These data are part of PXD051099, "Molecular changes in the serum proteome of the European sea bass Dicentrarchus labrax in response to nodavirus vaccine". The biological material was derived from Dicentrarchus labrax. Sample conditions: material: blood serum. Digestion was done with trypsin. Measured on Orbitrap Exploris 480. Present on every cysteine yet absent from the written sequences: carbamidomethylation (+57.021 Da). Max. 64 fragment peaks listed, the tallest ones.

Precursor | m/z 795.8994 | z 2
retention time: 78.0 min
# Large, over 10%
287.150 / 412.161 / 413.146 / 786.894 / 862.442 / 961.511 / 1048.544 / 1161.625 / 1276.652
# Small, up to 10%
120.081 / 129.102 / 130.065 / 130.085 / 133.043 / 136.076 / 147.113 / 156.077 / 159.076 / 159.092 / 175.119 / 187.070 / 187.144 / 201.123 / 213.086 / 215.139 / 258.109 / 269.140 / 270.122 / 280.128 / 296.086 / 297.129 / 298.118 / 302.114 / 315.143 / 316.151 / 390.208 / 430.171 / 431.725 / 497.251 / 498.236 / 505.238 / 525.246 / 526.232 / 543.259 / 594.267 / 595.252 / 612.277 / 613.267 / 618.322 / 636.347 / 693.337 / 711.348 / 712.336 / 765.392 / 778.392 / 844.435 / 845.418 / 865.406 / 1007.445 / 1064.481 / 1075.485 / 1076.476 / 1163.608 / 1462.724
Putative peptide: QWDLSVPEGYQLR, probability 0.99
Modifications: none | Calculated mass: 1589.7838 Da | Share of listed intensity explained: 76% | Cleavages seen: 9 of 12 | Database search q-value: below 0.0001
Peak labels:
136.076 → imm(Y)
159.076 → int. EG-CO
159.092 → imm(W)
175.119 → y1
187.070 → int. EG
201.123 → int. LS
287.150 → a2
298.118 → b2-NH3
302.114 → int. WD
315.143 → b2
316.151 → int. DLS
412.161 → b3-H2O
413.146 → b3-NH3
430.171 → b3
431.725 → y7 2+
525.246 → b4-H2O
526.232 → b4-NH3
543.259 → b4
612.277 → b5-H2O
613.267 → b5-NH3
636.347 → y5
711.348 → b6-H2O
712.336 → b6-NH3
765.392 → y6
786.894 → prec-H2O 2+
844.435 → y7-H2O
845.418 → y7-NH3
862.442 → y7
961.511 → y8
1048.544 → y9
1161.625 → y10
1276.652 → y11
1462.724 → y12